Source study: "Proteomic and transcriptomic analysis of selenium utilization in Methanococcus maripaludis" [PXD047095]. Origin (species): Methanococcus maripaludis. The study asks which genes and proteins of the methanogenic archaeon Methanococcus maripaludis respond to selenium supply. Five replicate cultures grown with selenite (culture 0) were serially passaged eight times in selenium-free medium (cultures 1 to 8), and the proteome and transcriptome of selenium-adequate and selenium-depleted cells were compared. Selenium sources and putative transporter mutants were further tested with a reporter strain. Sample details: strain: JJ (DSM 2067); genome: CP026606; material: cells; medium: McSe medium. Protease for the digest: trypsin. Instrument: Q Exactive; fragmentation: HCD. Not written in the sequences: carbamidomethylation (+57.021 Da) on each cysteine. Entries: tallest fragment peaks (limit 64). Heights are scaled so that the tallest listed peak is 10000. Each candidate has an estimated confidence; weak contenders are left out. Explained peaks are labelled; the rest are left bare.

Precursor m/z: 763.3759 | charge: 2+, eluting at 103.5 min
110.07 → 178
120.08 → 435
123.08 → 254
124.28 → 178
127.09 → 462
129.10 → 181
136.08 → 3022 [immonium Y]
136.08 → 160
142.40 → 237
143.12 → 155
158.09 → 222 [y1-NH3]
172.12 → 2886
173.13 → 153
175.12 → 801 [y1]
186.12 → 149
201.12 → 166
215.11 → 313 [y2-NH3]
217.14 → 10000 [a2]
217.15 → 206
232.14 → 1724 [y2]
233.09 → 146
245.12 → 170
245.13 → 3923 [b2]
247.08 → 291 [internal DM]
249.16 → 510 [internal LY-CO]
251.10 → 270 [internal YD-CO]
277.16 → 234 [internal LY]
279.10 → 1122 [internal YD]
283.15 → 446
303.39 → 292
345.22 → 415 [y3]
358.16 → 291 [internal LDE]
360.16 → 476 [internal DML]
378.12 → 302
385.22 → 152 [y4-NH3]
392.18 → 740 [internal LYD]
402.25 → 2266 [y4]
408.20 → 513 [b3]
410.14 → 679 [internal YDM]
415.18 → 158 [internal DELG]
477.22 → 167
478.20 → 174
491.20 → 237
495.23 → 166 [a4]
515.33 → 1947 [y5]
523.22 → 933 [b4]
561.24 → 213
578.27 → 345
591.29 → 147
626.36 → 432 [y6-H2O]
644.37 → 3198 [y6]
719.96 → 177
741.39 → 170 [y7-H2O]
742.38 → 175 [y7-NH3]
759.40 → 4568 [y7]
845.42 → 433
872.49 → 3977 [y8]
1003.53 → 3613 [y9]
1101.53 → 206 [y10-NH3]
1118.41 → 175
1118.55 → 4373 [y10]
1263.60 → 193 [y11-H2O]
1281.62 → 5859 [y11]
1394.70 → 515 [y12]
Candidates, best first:
1. MLYDMLDELGIGR: very high
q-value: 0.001
Protein: Hydrogenase iron-sulfur subunit (vhcD, A0A2L1C8B3)